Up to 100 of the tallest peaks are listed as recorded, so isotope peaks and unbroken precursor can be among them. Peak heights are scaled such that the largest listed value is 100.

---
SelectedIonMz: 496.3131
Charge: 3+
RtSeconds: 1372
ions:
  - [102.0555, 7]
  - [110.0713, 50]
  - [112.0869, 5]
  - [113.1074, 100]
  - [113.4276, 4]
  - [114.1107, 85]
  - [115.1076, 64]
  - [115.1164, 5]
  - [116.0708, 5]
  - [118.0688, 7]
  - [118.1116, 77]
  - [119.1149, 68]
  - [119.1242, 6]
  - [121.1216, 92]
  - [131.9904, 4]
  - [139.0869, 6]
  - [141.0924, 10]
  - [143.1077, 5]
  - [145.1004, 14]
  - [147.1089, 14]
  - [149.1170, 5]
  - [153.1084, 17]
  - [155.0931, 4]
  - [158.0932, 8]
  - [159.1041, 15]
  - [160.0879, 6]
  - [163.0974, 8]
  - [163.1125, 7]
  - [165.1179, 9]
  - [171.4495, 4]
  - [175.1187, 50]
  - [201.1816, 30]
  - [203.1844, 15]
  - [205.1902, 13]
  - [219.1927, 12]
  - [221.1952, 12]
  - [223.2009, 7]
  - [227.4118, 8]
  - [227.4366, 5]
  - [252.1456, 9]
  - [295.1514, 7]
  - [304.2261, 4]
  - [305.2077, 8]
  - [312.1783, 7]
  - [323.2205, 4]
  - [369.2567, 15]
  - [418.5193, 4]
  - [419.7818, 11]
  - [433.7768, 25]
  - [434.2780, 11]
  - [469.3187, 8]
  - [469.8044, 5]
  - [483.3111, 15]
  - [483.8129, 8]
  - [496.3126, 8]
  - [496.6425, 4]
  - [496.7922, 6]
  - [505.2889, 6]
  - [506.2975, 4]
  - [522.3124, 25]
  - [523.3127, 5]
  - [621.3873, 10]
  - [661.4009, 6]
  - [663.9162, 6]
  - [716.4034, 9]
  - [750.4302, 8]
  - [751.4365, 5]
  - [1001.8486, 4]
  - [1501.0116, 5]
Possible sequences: {"(itraq8)-K(itraq8)EVPIHR": "firm, 98%"}
Modified residues: an iTRAQ 8-plex tag on the N-terminus and an iTRAQ 8-plex tag on K1; Chemical formula: C53[13C]14H115N19[15N]2O16; Error: -4.5 ppm; Backbone bonds with an ion: 5 of 6; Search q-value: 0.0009; Measured neutral mass: 1485.917 Da; Residues whose order the peaks leave open: P4-I5
Peak assignments:
- 102.06: imm E
- 110.07: imm H
- 112.09: imm R-17
- 113.11: tag reporter
- 114.11: tag reporter
- 115.11: tag reporter
- 115.12: tag reporter
- 118.11: tag reporter
- 119.11: tag reporter
- 121.12: tag reporter
- 158.09: y1-17
- 175.12: y1
- 295.15: y2-17
- 312.18: y2
- 369.26: b1^2
- 433.78: b2^2
- 434.28: b2^2 iso1
- 483.31: b3^2
- 483.81: b3^2 iso1
- 496.31: precursor^3
- 496.64: precursor^3 iso1
- 505.29: y4-17
- 522.31: y4
- 523.31: y4 iso1
- 621.39: y5
- 750.43: y6
- 751.44: y6 iso1

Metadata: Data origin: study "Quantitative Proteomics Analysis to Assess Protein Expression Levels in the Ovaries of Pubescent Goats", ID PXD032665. The specimen is from Capra hircus. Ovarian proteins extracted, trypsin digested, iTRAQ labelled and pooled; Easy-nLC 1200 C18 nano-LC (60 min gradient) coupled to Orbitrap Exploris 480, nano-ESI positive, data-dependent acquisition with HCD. The sample: strain: Anhui white goat; material: ovary; itraq mix: prepubertal and pubertal ovaries. Peptides were generated by digestion with trypsin.